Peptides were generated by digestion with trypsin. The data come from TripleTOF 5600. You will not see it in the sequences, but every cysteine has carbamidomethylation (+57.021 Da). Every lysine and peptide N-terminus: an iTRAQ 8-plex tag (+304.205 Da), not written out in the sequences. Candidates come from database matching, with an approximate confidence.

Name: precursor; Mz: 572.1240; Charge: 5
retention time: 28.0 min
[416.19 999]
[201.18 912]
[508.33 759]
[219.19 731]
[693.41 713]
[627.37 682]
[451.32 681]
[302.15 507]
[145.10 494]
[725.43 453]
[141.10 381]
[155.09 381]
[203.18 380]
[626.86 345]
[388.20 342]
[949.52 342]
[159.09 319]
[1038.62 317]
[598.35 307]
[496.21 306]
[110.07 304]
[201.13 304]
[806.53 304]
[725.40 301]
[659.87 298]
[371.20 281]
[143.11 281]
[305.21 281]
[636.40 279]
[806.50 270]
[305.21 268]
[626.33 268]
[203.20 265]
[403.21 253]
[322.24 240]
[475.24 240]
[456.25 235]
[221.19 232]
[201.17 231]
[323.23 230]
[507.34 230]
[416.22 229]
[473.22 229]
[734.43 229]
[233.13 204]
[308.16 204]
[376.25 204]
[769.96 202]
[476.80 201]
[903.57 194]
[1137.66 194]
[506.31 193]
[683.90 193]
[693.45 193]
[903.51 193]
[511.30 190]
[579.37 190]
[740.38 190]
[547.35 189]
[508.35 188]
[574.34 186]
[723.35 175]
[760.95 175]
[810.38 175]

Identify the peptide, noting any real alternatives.
KSQSVDITAPGFNPLGGAGK
Est. probability: 99%

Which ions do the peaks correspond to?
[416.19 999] [internal PGFN]
[201.18 912] [?]
[508.33 759] [y2]
[219.19 731] [?]
[693.41 713] [y5]
[627.37 682] [b6 2+]
[451.32 681] [y1]
[302.15 507] [internal PGF]
[145.10 494] [?]
[725.43 453] [b8-H2O 2+]
[141.10 381] [?]
[155.09 381] [?]
[203.18 380] [?]
[626.86 345] [?]
[388.20 342] [?]
[949.52 342] [?]
[159.09 319] [?]
[1038.62 317] [?]
[598.35 307] [?]
[496.21 306] [?]
[110.07 304] [?]
[201.13 304] [?]
[806.53 304] [b2-H2O]
[725.40 301] [?]
[659.87 298] [y11 2+]
[371.20 281] [?]
[143.11 281] [?]
[305.21 281] [?]
[636.40 279] [y4]
[806.50 270] [y6]
[305.21 268] [?]
[626.33 268] [internal PGFNPL]
[203.20 265] [?]
[403.21 253] [?]
[322.24 240] [?]
[475.24 240] [?]
[456.25 235] [?]
[221.19 232] [?]
[201.17 231] [?]
[323.23 230] [?]
[507.34 230] [?]
[416.22 229] [?]
[473.22 229] [?]
[734.43 229] [b8 2+]
[233.13 204] [?]
[308.16 204] [?]
[376.25 204] [?]
[769.96 202] [b9 2+]
[476.80 201] [b3 2+]
[903.57 194] [y7]
[1137.66 194] [?]
[506.31 193] [?]
[683.90 193] [?]
[693.45 193] [?]
[903.51 193] [?]
[511.30 190] [?]
[579.37 190] [y3]
[740.38 190] [?]
[547.35 189] [?]
[508.35 188] [?]
[574.34 186] [?]
[723.35 175] [?]
[760.95 175] [b9-H2O 2+]
[810.38 175] [?]

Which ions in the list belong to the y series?
y1, y2, y3, y4, y5, y6, y7 and y11.

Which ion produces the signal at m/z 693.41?
m/z: 693.41 | Ion: y5 | Description: the last 5 residues (GGAGK), charge 1+

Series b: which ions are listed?
b3, b6, b8 and b9.